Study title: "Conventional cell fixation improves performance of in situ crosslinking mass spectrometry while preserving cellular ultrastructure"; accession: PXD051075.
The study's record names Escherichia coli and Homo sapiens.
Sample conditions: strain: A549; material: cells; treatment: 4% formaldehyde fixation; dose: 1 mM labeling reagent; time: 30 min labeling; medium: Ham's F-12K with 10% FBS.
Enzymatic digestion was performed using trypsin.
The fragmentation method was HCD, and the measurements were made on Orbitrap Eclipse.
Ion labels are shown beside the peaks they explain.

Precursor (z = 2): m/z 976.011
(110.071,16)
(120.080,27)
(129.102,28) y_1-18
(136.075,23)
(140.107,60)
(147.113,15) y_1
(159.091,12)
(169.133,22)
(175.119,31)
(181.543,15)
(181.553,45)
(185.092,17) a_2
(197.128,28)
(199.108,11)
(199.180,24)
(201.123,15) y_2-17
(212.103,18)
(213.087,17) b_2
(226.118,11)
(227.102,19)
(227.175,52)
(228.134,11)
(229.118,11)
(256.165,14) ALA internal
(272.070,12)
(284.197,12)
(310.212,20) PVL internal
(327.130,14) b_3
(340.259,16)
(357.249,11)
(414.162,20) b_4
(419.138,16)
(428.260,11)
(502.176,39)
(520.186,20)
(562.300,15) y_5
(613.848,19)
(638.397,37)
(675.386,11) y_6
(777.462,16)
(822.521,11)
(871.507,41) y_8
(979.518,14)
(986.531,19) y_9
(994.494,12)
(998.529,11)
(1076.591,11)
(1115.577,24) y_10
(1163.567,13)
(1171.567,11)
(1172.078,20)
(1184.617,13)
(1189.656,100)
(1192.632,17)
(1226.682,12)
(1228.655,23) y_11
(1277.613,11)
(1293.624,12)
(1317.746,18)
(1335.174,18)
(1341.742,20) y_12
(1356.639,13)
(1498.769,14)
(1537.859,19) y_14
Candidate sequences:
  DPNSPVLLEDPVLC[Carbamidomethyl]ALAK [high]
Formula: C86H143N21O28S; Calculated mass: 1950.0132 Da; Share of listed intensity explained: 25%; Cleavages seen: 11 of 17; Measured neutral mass: 1950.007 Da; Cleavage: one end was not made by the enzyme